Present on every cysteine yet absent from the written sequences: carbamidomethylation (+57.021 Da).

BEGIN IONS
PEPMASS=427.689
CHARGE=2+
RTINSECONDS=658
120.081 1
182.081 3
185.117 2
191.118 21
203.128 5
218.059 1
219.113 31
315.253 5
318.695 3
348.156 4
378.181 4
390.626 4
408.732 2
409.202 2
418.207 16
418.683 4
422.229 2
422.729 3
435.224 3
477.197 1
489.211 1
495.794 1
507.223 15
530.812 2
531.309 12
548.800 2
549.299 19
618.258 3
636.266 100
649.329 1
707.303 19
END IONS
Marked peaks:
m/z 120.081: immonium F
m/z 191.118: a2
m/z 219.113: b2
m/z 348.156: b3
m/z 378.181: y3
m/z 418.683: prec-H2O++
m/z 477.197: b4
m/z 489.211: y4-H2O
m/z 507.223: y4
m/z 618.258: y5-H2O
m/z 636.266: y5
m/z 707.303: y6
First choice: FAEECAK (firm, 99%)
Molecular formula: C36H55N9O13S | Explained intensity: 69% | Backbone bonds with an ion: 4 of 6 | Protein: Putative formate dehydrogenase SAV2309 (SAV2309, Q931G2) | Protein positions: 532-538 | Organism: Staphylococcus aureus | Precursor neutral mass: 853.363 Da | Residues whose order the peaks leave open: C5-K7

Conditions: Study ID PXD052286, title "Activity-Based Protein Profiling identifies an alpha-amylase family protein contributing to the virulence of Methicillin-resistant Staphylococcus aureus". The biological source of the sample is Staphylococcus aureus. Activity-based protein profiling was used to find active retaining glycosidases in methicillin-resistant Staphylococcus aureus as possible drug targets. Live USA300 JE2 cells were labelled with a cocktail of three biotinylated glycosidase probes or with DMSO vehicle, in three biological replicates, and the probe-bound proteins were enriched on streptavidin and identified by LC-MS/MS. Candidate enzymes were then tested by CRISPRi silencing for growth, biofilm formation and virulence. Recorded for this sample: strain: USA300 JE2; material: cells; medium: tryptic soy agar with 100 mM MgCl2; time: 24 h growth; extract: streptavidin enrichment of probe-labelled proteins. For digestion, trypsin was used. Acquisition: CID on LTQ Orbitrap.